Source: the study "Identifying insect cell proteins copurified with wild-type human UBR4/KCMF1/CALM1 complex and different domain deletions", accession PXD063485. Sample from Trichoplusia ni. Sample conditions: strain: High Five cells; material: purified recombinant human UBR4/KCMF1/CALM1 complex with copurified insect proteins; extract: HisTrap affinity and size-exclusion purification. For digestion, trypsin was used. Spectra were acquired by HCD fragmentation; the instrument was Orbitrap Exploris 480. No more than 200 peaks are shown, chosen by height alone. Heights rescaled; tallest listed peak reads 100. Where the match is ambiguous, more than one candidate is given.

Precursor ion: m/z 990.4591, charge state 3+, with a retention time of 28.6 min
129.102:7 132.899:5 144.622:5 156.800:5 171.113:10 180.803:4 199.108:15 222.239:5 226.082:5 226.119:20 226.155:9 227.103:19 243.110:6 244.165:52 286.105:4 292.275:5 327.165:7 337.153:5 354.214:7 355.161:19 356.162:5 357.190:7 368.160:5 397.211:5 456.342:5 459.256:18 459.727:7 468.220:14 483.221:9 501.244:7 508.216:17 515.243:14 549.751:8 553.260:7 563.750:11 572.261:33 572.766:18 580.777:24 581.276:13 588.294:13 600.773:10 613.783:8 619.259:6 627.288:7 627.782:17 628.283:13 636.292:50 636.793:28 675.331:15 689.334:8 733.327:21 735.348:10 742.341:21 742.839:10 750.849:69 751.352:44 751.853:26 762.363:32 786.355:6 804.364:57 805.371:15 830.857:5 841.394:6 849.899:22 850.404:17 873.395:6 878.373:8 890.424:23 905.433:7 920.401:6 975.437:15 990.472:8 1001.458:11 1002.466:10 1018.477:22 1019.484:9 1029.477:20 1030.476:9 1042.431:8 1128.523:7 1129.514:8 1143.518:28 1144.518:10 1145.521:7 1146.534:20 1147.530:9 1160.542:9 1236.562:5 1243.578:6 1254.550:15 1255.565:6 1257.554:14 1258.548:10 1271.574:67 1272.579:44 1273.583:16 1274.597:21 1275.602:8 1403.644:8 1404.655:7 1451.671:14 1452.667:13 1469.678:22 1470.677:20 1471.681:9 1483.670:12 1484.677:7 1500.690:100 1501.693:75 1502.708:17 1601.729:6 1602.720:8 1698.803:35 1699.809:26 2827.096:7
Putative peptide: (+57.02)-APQPHTDPQNQPTPEQQQQSSESQPK
Confidence: about even
Also possible: APQPH(+57.02)TDPQNQPTPEQQQQSSESQPK (less likely)
The site of the modification is ambiguous.
Measured neutral mass: 2968.355 Da
Ions assigned, assuming the first:
* 1500.690 = y13
* 1501.693 = y13 isotope
* 750.849 = y13++
* 1271.574 = b11
* 804.364 = b7
* 244.165 = y2
* 636.292 = b11++
* 1272.579 = b11 isotope
* 751.352 = y13++ isotope
* 1698.803 = y15
* 572.261 = b10++
* 762.363 = y7
* 1143.518 = b10
* 636.793 = b11++ isotope
* 1699.809 = y15 isotope
* 751.853 = y13++ 2nd isotope
* 890.424 = y8
* 1018.477 = y9
* 849.899 = y15++
* 1469.678 = b13
* 742.341 = y13-NH3++
* 1274.597 = y11
* 1146.534 = y10
* 226.119 = b2
* 1470.677 = b13 isotope
* 1029.477 = b9
* 227.103 = internal PE
* 355.161 = internal PEQ
* 459.256 = y4
* 572.766 = b10++ isotope
* 627.782 = b11-NH3++
* 850.404 = y15++ isotope
* 1502.708 = y13 2nd isotope
* 1273.583 = b11 2nd isotope
* 805.371 = b7 isotope
* 1254.550 = b11-NH3
* 199.108 = internal PT
* 675.331 = y6
* 468.220 = internal PQNQ
* 515.243 = b9++
* 1451.671 = b13-H2O
* 628.283 = b11-NH3++ isotope
* 1452.667 = b13-H2O isotope
* 588.294 = b5
* 1483.670 = y13-NH3
* 1001.458 = y9-NH3
* 563.750 = b10-NH3++
* 1144.518 = b10 isotope
* 171.113 = internal PT-CO
* 1002.466 = y9-NH3 isotope
* 735.348 = b13++
* 742.839 = y13-NH3++ isotope
* 226.155 = y2-H2O
* 1030.476 = b9 isotope
* 483.221 = internal PEQQ
* 1471.681 = b13 2nd isotope
* 1147.530 = y10 isotope
* 1019.484 = y9 isotope
* 689.334 = b6
* 1275.602 = y11 isotope
* 1403.644 = y12
* 1129.514 = y10-NH3
* 1602.720 = y14 isotope
* 627.288 = b11-H2O++
* 1145.521 = b10 2nd isotope
* 1484.677 = y13-NH3 isotope
* 553.260 = internal PTPEQ
* 1404.655 = y12 isotope
* 354.214 = y3-H2O
* 1128.523 = y10-H2O
* 327.165 = internal QPT
* 129.102 = y1-H2O
* 1243.578 = a11
* 243.110 = internal QN
* 786.355 = b7-H2O
* 1601.729 = y14
* 841.394 = y15-NH3++
* 873.395 = y8-NH3
* 337.153 = b3-NH3
* 356.162 = internal PEQ isotope